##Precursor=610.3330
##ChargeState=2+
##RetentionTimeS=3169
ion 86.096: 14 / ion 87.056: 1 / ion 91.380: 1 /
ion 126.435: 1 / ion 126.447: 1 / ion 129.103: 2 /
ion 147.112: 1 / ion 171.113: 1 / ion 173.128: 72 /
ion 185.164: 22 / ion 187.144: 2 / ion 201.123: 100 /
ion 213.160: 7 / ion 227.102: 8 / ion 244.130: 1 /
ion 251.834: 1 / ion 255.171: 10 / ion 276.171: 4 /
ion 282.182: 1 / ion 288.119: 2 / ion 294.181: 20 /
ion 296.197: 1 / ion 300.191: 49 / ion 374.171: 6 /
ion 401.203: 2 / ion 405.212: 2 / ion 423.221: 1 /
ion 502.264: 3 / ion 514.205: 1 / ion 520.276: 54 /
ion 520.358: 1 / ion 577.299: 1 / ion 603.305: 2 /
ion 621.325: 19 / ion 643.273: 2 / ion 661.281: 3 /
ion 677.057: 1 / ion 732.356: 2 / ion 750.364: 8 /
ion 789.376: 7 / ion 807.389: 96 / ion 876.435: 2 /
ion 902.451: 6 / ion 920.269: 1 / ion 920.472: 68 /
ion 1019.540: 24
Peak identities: {"y1": 147.112, "y2": 294.181, "y3": 423.221, "y4": 520.276, "y5": 621.325, "y6": 750.364, "y7": 807.389, "y8": 920.472, "y9": 1019.540, "b2": 201.123, "b3": 300.191, "y1-H2O": 129.103, "y2-H2O": 276.171, "y3-H2O": 405.212, "y4-H2O": 502.264, "y6-H2O": 732.356, "y7-H2O": 789.376, "b3-H2O": 282.182, "a2": 173.128, "int LG": 171.113, "int LV-CO": 185.164, "int LV": 213.160, "int PE": 227.102, "int GET": 288.119, "int PEF": 374.171, "int LGET": 401.203, "immonium L/I": 86.096}
Proposed sequence: SLVLGETPEFK - 0.99
PTMs: none; Chemical formula: C56H90N12O18; Theoretical neutral mass: 1218.6496 Da; Precursor error: +1.5 ppm; Matched intensity: 94%; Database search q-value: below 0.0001; Protein: UBX domain-containing protein 1 (SMACR_03176, A0A8S8ZYP6); Protein positions: 410-420

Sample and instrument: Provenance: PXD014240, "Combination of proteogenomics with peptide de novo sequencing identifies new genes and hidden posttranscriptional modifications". The specimen is from Sordaria macrospora. Conditions of this sample: strain: R19027 (wild type); genotype: wild type; genome: PRJNA391581; material: mycelium; time: 7 days; medium: BMM liquid medium; method: trypsin digestion, pH 8. The digesting enzyme was trypsin.